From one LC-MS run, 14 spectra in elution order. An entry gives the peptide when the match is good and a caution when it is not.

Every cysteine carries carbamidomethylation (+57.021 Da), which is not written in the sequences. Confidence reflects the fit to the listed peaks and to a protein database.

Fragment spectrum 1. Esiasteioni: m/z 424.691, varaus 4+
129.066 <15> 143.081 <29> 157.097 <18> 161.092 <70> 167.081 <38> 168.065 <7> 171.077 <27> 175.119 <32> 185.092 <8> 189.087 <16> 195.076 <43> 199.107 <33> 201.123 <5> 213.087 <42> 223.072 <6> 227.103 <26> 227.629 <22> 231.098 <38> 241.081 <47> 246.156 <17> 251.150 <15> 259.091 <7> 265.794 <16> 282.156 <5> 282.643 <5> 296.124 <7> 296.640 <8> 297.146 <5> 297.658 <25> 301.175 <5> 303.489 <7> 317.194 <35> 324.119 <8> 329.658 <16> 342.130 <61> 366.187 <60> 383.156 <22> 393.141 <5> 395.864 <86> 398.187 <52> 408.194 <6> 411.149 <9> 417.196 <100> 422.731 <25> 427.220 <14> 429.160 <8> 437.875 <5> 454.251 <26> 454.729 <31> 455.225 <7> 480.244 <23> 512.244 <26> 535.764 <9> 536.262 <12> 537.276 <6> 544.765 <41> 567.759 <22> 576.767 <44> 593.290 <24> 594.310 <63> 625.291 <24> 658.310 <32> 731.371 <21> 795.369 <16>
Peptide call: EETSPEDIHGM[Oxidation]HAAR (prob. 99%)
Elemental formula: C68H106N22O27S
Calculated monoisotopic mass: 1694.7318 Da
Peak identities:
internal AA	143.081
internal SP-CO	157.097
internal TS-CO	161.092
internal SP-H2O	167.081
internal TS-H2O	171.077
y1+	175.119
internal SP	185.092
internal TS	189.087
internal PE-CO	199.107
internal PE	227.103
y4++	227.629
a2+	231.098
b2-H2O+	241.081
y2+	246.156
internal IH	251.150
b2+	259.091
y7+++	265.794
y6-CH4SO++	297.658
y8+++	303.489
y3+	317.194
y6++	329.658
b3-H2O+	342.130
y7-CH4SO++	366.187
y7++	398.187
y11+++	417.196
y8-CH4SO++	422.731
b4-H2O+	429.160
y4+	454.251
y8++	454.729
y9-CH4SO++	480.244
y9++	512.244
y10-CH4SO++	544.765
y10-H2O++	567.759
y10++	576.767
y11-CH4SO++	593.290
y6-CH4SO+	594.310
y11++	625.291
y6+	658.310
y7-CH4SO+	731.371
y7+	795.369

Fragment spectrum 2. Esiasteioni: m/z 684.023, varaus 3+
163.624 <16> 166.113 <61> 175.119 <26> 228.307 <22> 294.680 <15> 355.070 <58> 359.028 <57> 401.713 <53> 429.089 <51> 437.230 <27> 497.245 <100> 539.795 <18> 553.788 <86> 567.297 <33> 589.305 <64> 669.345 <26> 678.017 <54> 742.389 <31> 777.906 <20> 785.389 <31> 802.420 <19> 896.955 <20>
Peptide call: TRTHAPASGNLAAPSSAERR (prob. 90%)
Elemental formula: C83H140N32O29
Calculated monoisotopic mass: 2049.0464 Da
Peak identities:
y2++	166.113
y1+	175.119
y7++	401.713
y8++	437.230
b10++	497.245
b11++	553.788
b5+	567.297
b12++	589.305
p-H2O+++	678.017
y15++	742.389
y16++	777.906
y7-NH3+	785.389
y7+	802.420
y18++	896.955

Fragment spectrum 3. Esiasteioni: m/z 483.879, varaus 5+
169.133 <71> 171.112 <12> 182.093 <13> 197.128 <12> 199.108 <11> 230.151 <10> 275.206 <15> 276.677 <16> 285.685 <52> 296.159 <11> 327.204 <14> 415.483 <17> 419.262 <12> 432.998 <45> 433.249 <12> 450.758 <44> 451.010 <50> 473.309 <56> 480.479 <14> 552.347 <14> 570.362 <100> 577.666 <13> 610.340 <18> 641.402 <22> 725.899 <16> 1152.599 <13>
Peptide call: QAVKPTQVSREPEKPVAPPTKK (prob. 90%)
Elemental formula: C107H183N31O32
Calculated monoisotopic mass: 2414.3645 Da
Peak identities:
internal PV-CO	169.133
internal AV	171.112
b2-H2O+	182.093
internal PV	197.128
internal PT	199.108
internal TK	230.151
y2+	275.206
y5-H2O++	276.677
y5++	285.685
internal PPT	296.159
internal KPT	327.204
y8++	419.262
y4+	473.309
p-NH3^5	480.479
y5-H2O+	552.347
y5+	570.362
y6+	641.402
b13++	725.899

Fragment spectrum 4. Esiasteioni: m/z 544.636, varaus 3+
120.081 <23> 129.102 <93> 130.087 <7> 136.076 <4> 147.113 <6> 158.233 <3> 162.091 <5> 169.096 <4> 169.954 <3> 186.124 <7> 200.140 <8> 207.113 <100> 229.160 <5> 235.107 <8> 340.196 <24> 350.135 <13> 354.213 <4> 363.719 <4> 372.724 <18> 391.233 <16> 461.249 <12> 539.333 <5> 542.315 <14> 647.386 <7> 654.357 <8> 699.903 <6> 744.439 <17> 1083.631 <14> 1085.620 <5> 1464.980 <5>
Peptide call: SFDAKPGGKPAGKPFK (prob. 90%)
Elemental formula: C76H118N20O20
Calculated monoisotopic mass: 1630.8831 Da
Peak identities:
F immonium	120.081
y1-H2O+	129.102
y1-NH3+	130.087
y1+	147.113
internal PA	169.096
internal GK	186.124
internal AK	200.140
a2+	207.113
b2+	235.107
internal KPGG	340.196
b3+	350.135
internal AKPG	354.213
y7++	372.724
y3+	391.233
y11++	542.315
y6+	647.386
y7+	744.439
y11+	1083.631

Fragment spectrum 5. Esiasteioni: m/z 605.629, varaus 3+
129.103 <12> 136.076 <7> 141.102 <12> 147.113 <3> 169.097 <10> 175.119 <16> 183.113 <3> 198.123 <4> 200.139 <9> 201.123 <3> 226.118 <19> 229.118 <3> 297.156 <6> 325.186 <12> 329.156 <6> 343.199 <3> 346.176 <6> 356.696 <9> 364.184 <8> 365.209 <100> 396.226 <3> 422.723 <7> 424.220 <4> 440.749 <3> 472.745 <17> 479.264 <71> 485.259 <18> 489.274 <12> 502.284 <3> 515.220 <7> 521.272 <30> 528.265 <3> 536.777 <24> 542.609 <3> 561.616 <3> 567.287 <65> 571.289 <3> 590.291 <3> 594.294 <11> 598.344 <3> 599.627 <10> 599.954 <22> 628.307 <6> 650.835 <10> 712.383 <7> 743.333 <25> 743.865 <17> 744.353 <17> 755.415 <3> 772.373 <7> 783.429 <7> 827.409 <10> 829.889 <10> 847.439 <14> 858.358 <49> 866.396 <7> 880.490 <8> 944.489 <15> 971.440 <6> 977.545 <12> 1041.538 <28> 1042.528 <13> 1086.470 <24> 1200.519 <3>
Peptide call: DGRGEIDDIDNLGNRR (prob. 99%)
Elemental formula: C71H119N27O29
Calculated monoisotopic mass: 1813.8667 Da
Peak identities:
y1+	175.119
internal ID-CO	201.123
internal ID	229.118
b3+	329.156
y6-NH3++	356.696
y6++	365.209
y7++	422.723
y8++	479.264
y4-NH3+	485.259
y4+	502.284
b5+	515.220
y9-NH3++	528.265
y9++	536.777
y15+++	567.287
y10++	594.294
y5-NH3+	598.344
p-H2O+++	599.627
p-NH3+++	599.954
b6+	628.307
y11++	650.835
y6-NH3+	712.383
b7+	743.333
y13++	743.865
y7-NH3+	827.409
b8+	858.358
b9+	971.440
b10+	1086.470
b11+	1200.519
Further peaks fit a co-eluting peptide: APQVYTIPPPKEQM[Oxidation]AK/3 at m/z 605.32, with y1+ 147.113, b2+ 169.097, b3+ 297.156, b4+ 396.226, y7+ 847.439, y8+ 944.489, y9+ 1041.538

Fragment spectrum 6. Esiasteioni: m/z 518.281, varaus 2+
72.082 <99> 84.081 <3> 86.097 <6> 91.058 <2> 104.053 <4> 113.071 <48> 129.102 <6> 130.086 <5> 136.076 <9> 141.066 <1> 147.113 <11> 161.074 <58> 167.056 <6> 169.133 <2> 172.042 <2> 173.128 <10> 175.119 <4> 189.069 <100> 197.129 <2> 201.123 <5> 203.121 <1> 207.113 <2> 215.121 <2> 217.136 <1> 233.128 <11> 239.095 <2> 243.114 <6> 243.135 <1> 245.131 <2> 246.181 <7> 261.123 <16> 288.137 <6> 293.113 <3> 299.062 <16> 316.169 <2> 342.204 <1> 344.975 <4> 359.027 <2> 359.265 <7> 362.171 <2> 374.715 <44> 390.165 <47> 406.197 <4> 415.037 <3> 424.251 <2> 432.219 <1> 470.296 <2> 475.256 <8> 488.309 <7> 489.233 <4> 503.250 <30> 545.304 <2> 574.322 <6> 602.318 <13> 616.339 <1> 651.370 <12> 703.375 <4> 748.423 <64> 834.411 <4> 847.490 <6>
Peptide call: GMVPYEIVK (prob. 99%)
Elemental formula: C48H78N10O13S
Calculated monoisotopic mass: 1034.5471 Da
Peak identities:
V immonium	72.082
K-NH3 immonium	84.081
L/I immonium	86.097
M immonium	104.053
y1-H2O+	129.102
y1-NH3+	130.086
Y immonium	136.076
y1+	147.113
a2+	161.074
internal VP-CO	169.133
b2+	189.069
internal VP	197.129
internal PY-CO	233.128
internal EI	243.135
y2+	246.181
internal PY	261.123
b3+	288.137
internal YE	293.113
internal EIV	342.204
y3+	359.265
y6++	374.715
internal PYE	390.165
internal YEI	406.197
y7++	424.251
y4-H2O+	470.296
y4+	488.309
internal VPYE	489.233
internal PYEI	503.250
internal PYEIV	602.318
y5+	651.370
y6+	748.423
y7+	847.490

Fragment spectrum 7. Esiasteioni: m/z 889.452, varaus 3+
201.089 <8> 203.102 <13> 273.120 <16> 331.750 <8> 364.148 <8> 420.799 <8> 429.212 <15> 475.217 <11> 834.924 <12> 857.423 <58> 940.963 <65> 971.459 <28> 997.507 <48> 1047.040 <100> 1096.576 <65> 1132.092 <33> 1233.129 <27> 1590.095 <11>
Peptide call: TTSNAVVLPDRLEDIANPNSQAANR (prob. 90%)
Elemental formula: C110H184N36O41
Calculated monoisotopic mass: 2665.3420 Da
Peak identities:
b2+	203.102
internal SNA	273.120
y8++	429.212
b5+	475.217
y15++	834.924
y8+	857.423
y17++	940.963
y9+	971.459
y18++	997.507
y19++	1047.040
y20++	1096.576
y21++	1132.092

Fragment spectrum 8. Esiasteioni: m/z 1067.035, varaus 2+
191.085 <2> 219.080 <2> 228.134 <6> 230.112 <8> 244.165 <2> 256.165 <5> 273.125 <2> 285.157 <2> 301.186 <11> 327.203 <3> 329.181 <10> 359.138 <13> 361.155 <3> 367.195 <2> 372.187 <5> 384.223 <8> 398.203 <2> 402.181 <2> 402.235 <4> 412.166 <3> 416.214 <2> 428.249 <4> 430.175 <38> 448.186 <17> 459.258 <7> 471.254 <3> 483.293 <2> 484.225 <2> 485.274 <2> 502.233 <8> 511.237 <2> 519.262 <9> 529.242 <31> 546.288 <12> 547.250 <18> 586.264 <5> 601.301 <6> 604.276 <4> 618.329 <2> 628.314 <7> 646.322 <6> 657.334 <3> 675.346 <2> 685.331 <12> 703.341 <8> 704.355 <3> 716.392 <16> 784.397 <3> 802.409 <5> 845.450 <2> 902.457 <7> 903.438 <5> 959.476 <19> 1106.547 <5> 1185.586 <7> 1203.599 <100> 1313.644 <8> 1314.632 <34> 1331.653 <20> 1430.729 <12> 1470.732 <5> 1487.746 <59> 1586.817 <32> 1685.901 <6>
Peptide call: SMTGAVVGVQPFGGEGLSGTGPK (prob. 99%)
Elemental formula: C92H149N25O31S
Calculated monoisotopic mass: 2132.0572 Da
Peak identities:
a2+	191.085
b2+	219.080
internal VQ	228.134
internal TGA	230.112
y2+	244.165
internal VVG	256.165
internal GVQ	285.157
y3+	301.186
internal GAVV	327.203
internal TGAV	329.181
b4-H2O+	359.138
internal MTGA	361.155
y4-H2O+	384.223
y4+	402.235
b5-H2O+	430.175
b5+	448.186
y5+	459.258
a6+	519.262
b6-H2O+	529.242
y6+	546.288
b6+	547.250
a7+	618.329
b7-H2O+	628.314
b7+	646.322
y14-H2O++	657.334
a8+	675.346
b8-H2O+	685.331
b8+	703.341
y8+	716.392
b9-H2O+	784.397
b9+	802.409
y10+	902.457
y11+	959.476
y12+	1106.547
y13-H2O+	1185.586
y13+	1203.599
y14-H2O+	1313.644
y14-NH3+	1314.632
y14+	1331.653
y15+	1430.729
y16-NH3+	1470.732
y16+	1487.746
y17+	1586.817
y18+	1685.901

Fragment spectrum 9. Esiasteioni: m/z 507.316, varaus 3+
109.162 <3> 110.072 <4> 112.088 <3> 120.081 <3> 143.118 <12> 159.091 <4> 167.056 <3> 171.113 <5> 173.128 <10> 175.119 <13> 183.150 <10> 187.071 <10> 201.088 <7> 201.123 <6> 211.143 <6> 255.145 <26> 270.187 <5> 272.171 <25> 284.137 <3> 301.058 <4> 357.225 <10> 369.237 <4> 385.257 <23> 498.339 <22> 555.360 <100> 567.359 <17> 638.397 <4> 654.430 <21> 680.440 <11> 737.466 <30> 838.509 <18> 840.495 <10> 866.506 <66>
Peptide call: TVRPILGEVGILPR (prob. 99%)
Elemental formula: C69H122N20O18
Calculated monoisotopic mass: 1518.9246 Da
Peak identities:
R-NH3 immonium	112.088
internal LG-CO	143.118
internal LG	171.113
a2+	173.128
y1+	175.119
internal PI-CO	183.150
internal GE	187.071
b2+	201.123
internal PI	211.143
y2-NH3+	255.145
y2+	272.171
b3+	357.225
b7++	369.237
y3+	385.257
y4+	498.339
y5+	555.360
b5+	567.359
y6+	654.430
b6+	680.440
b7+	737.466
a8+	838.509
y8+	840.495
b8+	866.506

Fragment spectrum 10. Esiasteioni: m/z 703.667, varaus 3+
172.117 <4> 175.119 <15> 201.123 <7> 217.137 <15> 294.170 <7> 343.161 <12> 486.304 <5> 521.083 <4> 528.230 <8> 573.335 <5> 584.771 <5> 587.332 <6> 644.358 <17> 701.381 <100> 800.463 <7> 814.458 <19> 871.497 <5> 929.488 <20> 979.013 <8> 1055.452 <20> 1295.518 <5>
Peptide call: GGSYAECVENIDIGGPAMIR (prob. 90%)
Elemental formula: C88H141N25O31S2
Calculated monoisotopic mass: 2107.9667 Da
Peak identities:
y1+	175.119
y5++	294.170
internal VEN	343.161
y5+	587.332
y6+	644.358
y7+	701.381
y8+	814.458
y9+	929.488
b12+	1295.518

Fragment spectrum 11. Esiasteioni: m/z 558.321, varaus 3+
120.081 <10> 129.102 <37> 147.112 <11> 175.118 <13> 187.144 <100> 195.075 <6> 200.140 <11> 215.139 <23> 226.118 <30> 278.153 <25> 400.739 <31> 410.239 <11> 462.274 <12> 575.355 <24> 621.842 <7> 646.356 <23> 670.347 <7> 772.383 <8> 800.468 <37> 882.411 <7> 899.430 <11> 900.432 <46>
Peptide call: AKLEGFLNPQIALMK (prob. 99%)
Elemental formula: C77H129N19O20S
Calculated monoisotopic mass: 1671.9382 Da
Peak identities:
F immonium	120.081
y1-H2O+	129.102
y1+	147.112
b2+	200.140
y2+	278.153
y7++	400.739
internal PQIA	410.239
y4+	462.274
y5+	575.355
b6+	646.356
y7+	800.468

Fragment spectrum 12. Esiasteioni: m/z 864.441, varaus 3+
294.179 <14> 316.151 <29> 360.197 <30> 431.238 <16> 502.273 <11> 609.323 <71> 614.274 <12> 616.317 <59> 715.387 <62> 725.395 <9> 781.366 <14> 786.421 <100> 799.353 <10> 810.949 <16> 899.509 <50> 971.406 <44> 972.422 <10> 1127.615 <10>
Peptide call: VEQGEAGQGDPPVSLDLIAVNAAGQR (prob. 90%)
Elemental formula: C109H179N33O40
Calculated monoisotopic mass: 2590.2987 Da
Peak identities:
internal PPV	294.179
internal SLD	316.151
y3+	360.197
y4+	431.238
y5+	502.273
internal PPVSLD	609.323
b6+	614.274
y6+	616.317
y7+	715.387
y8+	786.421
b8+	799.353
y16++	810.949
y9+	899.509
b10+	971.406
y11+	1127.615

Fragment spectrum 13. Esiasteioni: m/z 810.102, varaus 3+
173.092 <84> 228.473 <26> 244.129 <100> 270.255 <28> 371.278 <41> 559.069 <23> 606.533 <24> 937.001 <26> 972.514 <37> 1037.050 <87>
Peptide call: TAAIQAMAVAIREDADAILTANAK (prob. 60%); else anything else (prob. 40%)
Peak identities:
b2+	173.092
b3+	244.129
y18++	937.001
y19++	972.514

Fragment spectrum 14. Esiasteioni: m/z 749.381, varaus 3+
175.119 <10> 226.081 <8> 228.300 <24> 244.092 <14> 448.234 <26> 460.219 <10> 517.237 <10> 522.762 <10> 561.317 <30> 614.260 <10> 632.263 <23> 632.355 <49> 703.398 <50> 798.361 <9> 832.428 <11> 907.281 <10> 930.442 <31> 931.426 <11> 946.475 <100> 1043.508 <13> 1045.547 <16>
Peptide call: GTPGFSGADLANLVNEAALMAAR (prob. 90%)
Elemental formula: C96H156N28O32S
Calculated monoisotopic mass: 2245.1161 Da
Peak identities:
y1+	175.119
internal NE-H2O	226.081
internal NE	244.092
y4+	448.234
b5+	460.219
internal PGFSGA	517.237
y5+	561.317
y6+	632.355
y7+	703.398
y8+	832.428
y9+	946.475
y10+	1045.547

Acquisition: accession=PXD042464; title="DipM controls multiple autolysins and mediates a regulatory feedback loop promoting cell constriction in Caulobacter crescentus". Sampled organism(s): Caulobacter vibrioides. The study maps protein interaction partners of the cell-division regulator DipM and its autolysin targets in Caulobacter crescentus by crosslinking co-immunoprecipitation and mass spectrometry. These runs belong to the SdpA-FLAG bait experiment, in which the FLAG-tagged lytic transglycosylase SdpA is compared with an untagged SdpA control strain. The sample: strain: NA1000 derivative; material: cells; extract: anti-FLAG co-immunoprecipitation after formaldehyde crosslinking. Cleaved with trypsin. Acquisition: HCD on Q Exactive Plus.